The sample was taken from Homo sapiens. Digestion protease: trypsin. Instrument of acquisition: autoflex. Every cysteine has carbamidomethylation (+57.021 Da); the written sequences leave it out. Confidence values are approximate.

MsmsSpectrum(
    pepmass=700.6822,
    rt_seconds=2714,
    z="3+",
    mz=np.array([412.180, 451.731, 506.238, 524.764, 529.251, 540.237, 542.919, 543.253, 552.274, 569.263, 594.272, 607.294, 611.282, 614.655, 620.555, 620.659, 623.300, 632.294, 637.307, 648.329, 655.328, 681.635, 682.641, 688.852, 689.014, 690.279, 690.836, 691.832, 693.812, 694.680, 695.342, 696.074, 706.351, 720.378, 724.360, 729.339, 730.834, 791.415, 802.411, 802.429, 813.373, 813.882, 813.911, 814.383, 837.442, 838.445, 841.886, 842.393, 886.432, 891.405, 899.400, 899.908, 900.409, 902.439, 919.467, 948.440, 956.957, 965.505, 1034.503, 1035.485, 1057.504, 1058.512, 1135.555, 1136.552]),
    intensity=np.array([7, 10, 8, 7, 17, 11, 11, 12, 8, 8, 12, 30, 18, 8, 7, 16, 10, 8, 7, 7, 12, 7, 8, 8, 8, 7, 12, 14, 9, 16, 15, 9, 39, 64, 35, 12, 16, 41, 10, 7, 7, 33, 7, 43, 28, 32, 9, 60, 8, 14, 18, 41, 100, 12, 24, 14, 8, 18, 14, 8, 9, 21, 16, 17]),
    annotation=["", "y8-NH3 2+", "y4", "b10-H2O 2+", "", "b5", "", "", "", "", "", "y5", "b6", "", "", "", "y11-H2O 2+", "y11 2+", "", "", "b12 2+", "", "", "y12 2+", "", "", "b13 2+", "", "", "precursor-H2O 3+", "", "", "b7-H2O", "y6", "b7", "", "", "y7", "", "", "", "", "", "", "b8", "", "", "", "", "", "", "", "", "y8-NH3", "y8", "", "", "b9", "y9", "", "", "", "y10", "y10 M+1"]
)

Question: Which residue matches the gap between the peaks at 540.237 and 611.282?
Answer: Spacing 71.045 -> alanine (A), residue mass 71.037.

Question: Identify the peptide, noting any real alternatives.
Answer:
#1 ESVSHAILQTDQALTETEK (0.99)

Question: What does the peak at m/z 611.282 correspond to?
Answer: m/z 611.282 = b6; the first 6 residues (ESVSHA), charge 1+.